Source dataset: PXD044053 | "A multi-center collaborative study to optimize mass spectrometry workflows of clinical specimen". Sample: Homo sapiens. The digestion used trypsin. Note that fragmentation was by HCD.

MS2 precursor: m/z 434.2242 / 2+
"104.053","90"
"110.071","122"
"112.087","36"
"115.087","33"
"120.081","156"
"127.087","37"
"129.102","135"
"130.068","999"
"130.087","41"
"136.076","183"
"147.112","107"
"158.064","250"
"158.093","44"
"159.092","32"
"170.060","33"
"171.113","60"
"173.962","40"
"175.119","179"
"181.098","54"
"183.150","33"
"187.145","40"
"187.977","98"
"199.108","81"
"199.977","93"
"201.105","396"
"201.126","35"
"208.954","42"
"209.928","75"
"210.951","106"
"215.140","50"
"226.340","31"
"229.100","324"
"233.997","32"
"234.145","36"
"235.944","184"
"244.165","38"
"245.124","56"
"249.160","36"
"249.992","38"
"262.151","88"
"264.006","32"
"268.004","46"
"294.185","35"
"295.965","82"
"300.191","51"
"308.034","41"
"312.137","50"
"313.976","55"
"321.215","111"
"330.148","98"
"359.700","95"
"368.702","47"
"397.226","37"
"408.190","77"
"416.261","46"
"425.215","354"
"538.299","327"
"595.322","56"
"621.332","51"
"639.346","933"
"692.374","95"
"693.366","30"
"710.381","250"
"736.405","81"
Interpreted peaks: {"a1": 130.068, "y5": 639.346, "a2": 201.105, "y3": 425.215, "y4": 538.299, "b2": 229.100, "y6": 710.381, "b1": 158.064, "Imm-Y": 136.076, "y1": 175.119, "b3": 330.148, "y6-H2O": 692.374, "Imm-M": 104.053, "y2": 262.151, "y3-NH3": 408.190, "y2-NH3": 245.124, "y5-H2O": 621.332, "internal TL": 215.140, "b3-H2O": 312.137, "y1-NH3": 158.093, "internal TL-CO": 187.145, "Imm-R-NH3": 112.087}
Likeliest peptide: [Delta:H(2)C(2)]-MATLYSR
Probability: 0.90
Monoisotopic mass: 866.4320 Da; Mass error: +2.1 ppm; Intensity explained: 65%; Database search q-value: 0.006; Taxon: Homo sapiens; Observed mass: 866.434 Da